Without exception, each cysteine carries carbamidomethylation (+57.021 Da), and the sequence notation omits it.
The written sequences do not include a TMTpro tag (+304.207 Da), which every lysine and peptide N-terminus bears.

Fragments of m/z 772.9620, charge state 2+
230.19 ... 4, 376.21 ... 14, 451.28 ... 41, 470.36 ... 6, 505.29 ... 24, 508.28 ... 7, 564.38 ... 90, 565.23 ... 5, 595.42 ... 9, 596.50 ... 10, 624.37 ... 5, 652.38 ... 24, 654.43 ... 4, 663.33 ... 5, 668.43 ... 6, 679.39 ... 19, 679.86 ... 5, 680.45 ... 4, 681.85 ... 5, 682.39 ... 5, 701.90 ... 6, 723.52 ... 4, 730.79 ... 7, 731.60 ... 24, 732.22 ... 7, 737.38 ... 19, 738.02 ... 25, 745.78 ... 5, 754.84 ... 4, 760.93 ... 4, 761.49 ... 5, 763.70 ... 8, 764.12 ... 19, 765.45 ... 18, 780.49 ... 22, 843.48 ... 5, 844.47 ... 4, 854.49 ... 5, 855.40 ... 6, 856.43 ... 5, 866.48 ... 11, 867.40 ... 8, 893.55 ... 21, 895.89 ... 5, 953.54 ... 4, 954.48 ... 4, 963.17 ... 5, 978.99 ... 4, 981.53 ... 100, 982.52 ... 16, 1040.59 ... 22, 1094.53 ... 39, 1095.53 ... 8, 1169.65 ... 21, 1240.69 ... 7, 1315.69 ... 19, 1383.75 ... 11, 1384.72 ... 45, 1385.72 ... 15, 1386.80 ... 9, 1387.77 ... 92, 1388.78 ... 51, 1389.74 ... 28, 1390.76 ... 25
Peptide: AEFLTDIK (0.99)
Molecular formula: C59[13C]14H119N11[15N]4O20; Cleavages seen: 7 of 7; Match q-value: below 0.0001; Taxon: Streptomyces formicae; Order not fixed by the main ion series: none
Annotated peaks: 376.21 [b1]; 451.28 [y1]; 505.29 [b2]; 564.38 [y2]; 565.23 [y2 iso1]; 624.37 [a3]; 652.38 [b3]; 679.39 [y3]; 737.38 [a4]; 764.12 [parent-H2O++]; 765.45 [b4]; 780.49 [y4]; 866.48 [b5]; 893.55 [y5]; 953.54 [a6]; 981.53 [b6]; 982.52 [b6 iso1]; 1040.59 [y6]; 1094.53 [b7]; 1095.53 [b7 iso1]; 1169.65 [y7]

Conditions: The analysed material came from Streptomyces formicae. Conditions of this sample: material: whole-cell biomass; medium: SFM agar; time: 5 days growth. Digest: trypsin. Acquisition: CID on Orbitrap Eclipse. Fragment m/z values are accurate only to about 0.5.